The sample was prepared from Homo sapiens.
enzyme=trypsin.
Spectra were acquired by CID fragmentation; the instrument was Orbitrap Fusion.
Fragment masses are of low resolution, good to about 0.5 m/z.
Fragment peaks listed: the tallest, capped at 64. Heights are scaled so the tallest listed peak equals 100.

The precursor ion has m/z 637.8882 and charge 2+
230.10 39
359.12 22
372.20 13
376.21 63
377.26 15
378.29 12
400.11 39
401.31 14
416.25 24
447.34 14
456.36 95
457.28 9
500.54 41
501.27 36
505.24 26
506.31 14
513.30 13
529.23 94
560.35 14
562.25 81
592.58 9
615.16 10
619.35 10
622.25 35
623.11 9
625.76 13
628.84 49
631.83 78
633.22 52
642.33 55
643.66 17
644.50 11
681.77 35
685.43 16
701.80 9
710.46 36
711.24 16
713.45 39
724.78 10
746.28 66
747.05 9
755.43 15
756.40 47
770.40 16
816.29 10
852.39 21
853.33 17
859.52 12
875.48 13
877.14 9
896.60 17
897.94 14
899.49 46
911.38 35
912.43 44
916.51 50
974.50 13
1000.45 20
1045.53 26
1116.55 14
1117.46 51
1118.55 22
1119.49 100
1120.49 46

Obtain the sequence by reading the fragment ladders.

The 2+ precursor at m/z 637.8882 corresponds to a neutral mass of 1273.762 Da.

y ions read from the C-terminal end; the starting point is water plus a proton (19.018):
y1 376.21: +357.19 = K(+229.16)
y2 505.24: +129.03 = E
y3 562.25: +57.01 = G
y4 633.22: +70.97 = A
y5 746.28: +113.06 = L/I
y6 859.52: +113.24 = L/I
y7 916.51: +56.99 = G
Beyond the last y ion, up to the whole peptide (MH+): 358.26 = E with the terminal +229.16

b series, N-terminal residue first, counted from a proton (1.007):
b1 359.12: +358.11 = E with the terminal +229.16
b2 416.25: +57.13 = G
b3 529.23: +112.98 = L/I
b4 642.33: +113.10 = L/I
b5 713.45: +71.12 = A
b6 770.40: +56.95 = G
b7 899.49: +129.09 = E
End of the b ladder to MH+ - H2O: 357.27 = K(+229.16)

The sequence assigned to this spectrum is (tmt)-EGLIAGEK(tmt), and its computed mass is 1273.765 Da. Note that the steps do not separate L from I.

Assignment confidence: 0.99
Identified fragments:
  359.12 b1
  376.21 y1
  377.26 y1 iso1
  416.25 b2
  501.27 a3
  505.24 y2
  529.23 b3
  562.25 y3
  628.84 p-18^2+
  633.22 y4
  642.33 b4
  713.45 b5
  746.28 y5
  770.40 b6
  859.52 y6
  899.49 b7
  916.51 y7